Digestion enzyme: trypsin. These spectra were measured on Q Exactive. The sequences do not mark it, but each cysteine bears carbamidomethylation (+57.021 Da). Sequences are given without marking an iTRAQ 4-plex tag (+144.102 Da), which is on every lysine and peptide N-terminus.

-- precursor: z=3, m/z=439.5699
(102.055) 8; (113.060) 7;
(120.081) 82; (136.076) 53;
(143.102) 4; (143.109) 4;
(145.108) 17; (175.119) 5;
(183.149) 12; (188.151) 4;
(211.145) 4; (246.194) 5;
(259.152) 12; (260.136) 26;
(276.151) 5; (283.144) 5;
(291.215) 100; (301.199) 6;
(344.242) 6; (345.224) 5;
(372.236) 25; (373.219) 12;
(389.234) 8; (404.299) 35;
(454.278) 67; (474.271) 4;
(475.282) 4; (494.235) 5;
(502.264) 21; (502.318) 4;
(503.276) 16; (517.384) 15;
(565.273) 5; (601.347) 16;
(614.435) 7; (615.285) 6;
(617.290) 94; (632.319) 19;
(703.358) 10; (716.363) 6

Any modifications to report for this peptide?
No, there is none to report.

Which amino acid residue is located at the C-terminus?
Lysine (K)

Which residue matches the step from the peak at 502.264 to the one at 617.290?
The spacing comes out at 115.026. That corresponds to aspartate (D), residue mass 115.027.

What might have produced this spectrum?
DIEDVFYK - 0.99

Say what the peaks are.
102.055: immonium E
120.081: immonium F
136.076: immonium Y
145.108: whole tag
260.136: b1+
291.215: y1+
345.224: a2+
373.219: b2+
454.278: y2+
474.271: a3+
502.264: b3+
601.347: y3+
617.290: b4+
716.363: b5+

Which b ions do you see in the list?
b1, b2, b3, b4 and b5.

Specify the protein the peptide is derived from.
Serine/arginine-rich splicing factor 1 (Srsf1, Q6PDM2), residues 31 to 38.